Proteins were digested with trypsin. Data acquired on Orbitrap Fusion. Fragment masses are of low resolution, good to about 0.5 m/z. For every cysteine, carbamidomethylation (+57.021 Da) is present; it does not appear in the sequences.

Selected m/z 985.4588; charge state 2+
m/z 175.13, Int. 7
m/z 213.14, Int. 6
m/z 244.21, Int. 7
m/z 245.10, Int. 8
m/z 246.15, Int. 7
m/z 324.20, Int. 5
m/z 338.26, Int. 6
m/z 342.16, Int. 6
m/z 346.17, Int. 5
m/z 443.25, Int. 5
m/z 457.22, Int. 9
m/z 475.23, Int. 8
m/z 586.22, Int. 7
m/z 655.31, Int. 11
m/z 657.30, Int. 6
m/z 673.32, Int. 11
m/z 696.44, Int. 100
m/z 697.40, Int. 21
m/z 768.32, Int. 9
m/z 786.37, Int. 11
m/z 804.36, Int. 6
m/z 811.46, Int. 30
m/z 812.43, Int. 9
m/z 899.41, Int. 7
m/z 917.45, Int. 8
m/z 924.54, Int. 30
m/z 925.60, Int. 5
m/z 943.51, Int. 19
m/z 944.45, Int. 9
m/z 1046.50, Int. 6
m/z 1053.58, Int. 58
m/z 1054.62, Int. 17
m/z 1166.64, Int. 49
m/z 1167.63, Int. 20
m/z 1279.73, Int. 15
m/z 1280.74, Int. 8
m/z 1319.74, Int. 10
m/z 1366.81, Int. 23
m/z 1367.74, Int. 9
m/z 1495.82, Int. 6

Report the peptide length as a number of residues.
Number of residues: 16.

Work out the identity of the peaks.
y5 = 696.44 | y8 = 1053.58 | y9 = 1166.64 | y7 = 924.54 | y6 = 811.46 | y11 = 1366.81 | y5 isotope = 697.40 | y9 isotope = 1167.63 | y8 isotope = 1054.62 | y10 = 1279.73 | b7-H2O = 786.37 | b6-H2O = 673.32 | b4-H2O = 457.22 | y11 isotope = 1367.74 | y6 isotope = 812.43 | y10 isotope = 1280.74 | b8 = 917.45 | b4 = 475.23 | b8-H2O = 899.41 | b5-H2O = 586.22 | y1 = 175.13 | y2 = 338.26 | y12 = 1495.82 | b7 = 804.36 | b2-H2O = 213.14 | b9 = 1046.50 | b3-H2O = 342.16 | y7 isotope = 925.60

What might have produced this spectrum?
{"ETEDESLLEIDPNFYR": "99%"}

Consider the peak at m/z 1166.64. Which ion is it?
The peak at m/z 1166.64 is assigned to y9, which represents the last 9 residues (LEIDPNFYR), charge 1+.

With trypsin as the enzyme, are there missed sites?
Count: 0.